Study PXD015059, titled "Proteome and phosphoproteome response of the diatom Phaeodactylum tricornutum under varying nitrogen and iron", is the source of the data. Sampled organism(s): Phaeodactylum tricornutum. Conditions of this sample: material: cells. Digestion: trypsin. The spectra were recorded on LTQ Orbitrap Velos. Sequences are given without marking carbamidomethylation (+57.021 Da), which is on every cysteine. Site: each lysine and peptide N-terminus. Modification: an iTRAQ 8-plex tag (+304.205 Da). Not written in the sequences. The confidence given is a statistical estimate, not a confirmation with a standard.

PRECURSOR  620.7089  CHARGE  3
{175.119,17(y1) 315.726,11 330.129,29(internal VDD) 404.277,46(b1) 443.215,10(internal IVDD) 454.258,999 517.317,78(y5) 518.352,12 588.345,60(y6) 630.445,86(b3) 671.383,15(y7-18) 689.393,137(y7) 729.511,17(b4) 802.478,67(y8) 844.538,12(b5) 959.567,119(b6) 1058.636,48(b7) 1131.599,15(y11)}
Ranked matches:
#1 VLIVDDVITAGTAIR: 0.99
Modified residues: only the fixed ones | Monoisotopic mass: 1859.1035 Da | Precursor error: +0.8 ppm | Matched intensity: 43% | Cleavages seen: 10 of 14 | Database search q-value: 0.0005 | Residues the ladder does not order: G11-I14